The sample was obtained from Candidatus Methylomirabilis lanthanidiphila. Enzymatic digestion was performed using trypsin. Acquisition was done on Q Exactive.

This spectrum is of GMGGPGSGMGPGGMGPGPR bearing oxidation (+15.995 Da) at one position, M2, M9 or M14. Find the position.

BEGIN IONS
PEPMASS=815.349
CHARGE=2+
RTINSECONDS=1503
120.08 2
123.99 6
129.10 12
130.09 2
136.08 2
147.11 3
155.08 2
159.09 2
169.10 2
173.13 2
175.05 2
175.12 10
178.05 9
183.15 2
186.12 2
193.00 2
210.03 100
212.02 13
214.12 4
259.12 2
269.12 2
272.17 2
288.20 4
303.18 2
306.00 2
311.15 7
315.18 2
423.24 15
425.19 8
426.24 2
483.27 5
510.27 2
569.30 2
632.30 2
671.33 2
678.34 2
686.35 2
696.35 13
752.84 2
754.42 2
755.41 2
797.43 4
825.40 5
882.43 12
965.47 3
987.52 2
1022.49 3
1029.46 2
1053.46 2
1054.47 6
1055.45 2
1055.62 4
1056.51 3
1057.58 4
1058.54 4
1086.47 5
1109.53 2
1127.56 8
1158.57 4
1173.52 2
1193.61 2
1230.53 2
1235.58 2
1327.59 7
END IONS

Modified at M9: GMGGPGSGM(ox)GPGGMGPGPR. y7 at 671.33, y9 at 825.40 and y10 at 882.43 can be matched with the modification on M9, but not with it on M14. Looking at y11 at 1029.46, y12 at 1086.47 and y15 at 1327.59, the match is with M9, not with M2.

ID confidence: 0.99
What each peak is: {"y1 +R": 175.12, "y2 +P": 272.17, "y4 +PG": 426.24, "y5 +G": 483.27, "y7 +GM": 671.33, "y9 +PG": 825.40, "y10 +G": 882.43, "y11 +M(ox)": 1029.46, "y12 +G": 1086.47, "y13 +S": 1173.52, "y14 +G": 1230.53, "y15 +P": 1327.59, "y12-CH4SO": 1022.49}